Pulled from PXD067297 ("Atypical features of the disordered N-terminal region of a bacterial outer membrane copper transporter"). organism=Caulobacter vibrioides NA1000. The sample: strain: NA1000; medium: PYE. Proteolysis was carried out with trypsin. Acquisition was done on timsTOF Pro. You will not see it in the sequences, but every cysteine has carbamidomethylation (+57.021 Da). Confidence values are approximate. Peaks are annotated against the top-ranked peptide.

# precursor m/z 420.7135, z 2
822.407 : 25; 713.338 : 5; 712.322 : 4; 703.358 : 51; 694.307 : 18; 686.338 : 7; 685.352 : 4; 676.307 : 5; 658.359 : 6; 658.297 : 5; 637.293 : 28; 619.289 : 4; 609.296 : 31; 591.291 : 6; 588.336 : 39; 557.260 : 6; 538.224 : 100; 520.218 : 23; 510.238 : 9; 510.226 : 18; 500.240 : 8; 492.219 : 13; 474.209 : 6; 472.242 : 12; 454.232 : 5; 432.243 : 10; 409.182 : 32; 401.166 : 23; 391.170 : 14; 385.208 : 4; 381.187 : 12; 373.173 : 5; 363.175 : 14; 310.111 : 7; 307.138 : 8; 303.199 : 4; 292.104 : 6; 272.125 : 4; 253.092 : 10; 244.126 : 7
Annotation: y3 +VGK (303.20), y4 +E (432.24), y6 +GV (588.34), y7 +N(+0.98) (703.36), b2 +HN(+0.98) (253.09), b3 +G (310.11), b4 +V (409.18), b5 +E (538.22), b6 +V (637.29), b7 +G (694.31), y7-18 (685.35), y7-17 (686.34), b3-18 (292.10), b4-18 (391.17), b5-18 (520.22), b6-18 (619.29), b7-18 (676.31), a4 (381.19), a5 (510.23), a6 (609.30), int. N(+0.98)GV (272.13), int. GVEV (385.21), int. N(+0.98)GVE (401.17)
Match: HN(+0.98)GVEVGK (0.99)
Modified residues: deamidation on N2; Formula: C35H57N11O13; Monoisotopic mass: 839.4137 Da; Share of listed intensity explained: 76%; Cleavages seen: 7 of 7; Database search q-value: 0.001; Protein match: DUF1993 domain-containing protein (CCNA_03769, A0A0H3CD32); Organism: Caulobacter vibrioides; Order not fixed by the main ion series: none